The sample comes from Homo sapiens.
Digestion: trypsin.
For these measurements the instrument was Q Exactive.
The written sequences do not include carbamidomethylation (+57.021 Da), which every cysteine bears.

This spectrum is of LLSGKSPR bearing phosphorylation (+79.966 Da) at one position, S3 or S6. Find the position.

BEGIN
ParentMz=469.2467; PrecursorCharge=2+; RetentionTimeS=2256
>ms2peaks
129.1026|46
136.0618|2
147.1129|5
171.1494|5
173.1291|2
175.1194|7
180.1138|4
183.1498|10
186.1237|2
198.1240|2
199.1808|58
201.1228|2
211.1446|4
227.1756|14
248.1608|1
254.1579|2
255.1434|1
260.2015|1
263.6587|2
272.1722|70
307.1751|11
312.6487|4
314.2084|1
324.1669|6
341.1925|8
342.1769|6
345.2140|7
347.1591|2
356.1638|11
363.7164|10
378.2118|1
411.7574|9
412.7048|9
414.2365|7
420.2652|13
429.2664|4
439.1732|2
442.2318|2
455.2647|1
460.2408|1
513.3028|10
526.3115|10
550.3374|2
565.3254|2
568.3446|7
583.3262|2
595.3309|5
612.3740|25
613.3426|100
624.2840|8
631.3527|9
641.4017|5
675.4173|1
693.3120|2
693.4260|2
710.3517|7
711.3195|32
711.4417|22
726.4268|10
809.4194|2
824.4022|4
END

S6 accounts for y5 2+ at 312.6487, y3 at 439.1732 and y5 at 624.2840, which S3 cannot do. The position is S6, as in LLSGKS(ph)PR.

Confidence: 99%
Matched peaks:
- 175.1194: y1
- 272.1722: y2
- 439.1732: y3
- 624.2840: y5
- 312.6487: y5 2+
- 711.3195: y6
- 356.1638: y6 2+
- 824.4022: y7
- 412.7048: y7 2+
- 227.1756: b2
- 314.2084: b3
- 255.1434: y2-NH3
- 341.1925: y3-H3PO4
- 526.3115: y5-H3PO4
- 263.6587: y5-H3PO4 2+
- 613.3426: y6-H3PO4
- 693.3120: y6-H2O
- 307.1751: y6-H3PO4 2+
- 347.1591: y6-H2O 2+
- 726.4268: y7-H3PO4
- 363.7164: y7-H3PO4 2+
- 568.3446: b6-H3PO4
- 199.1808: a2
- 460.2408: precursor-H2O 2+
- 173.1291: int. LS-CO
- 186.1237: int. GK
- 201.1228: int. LS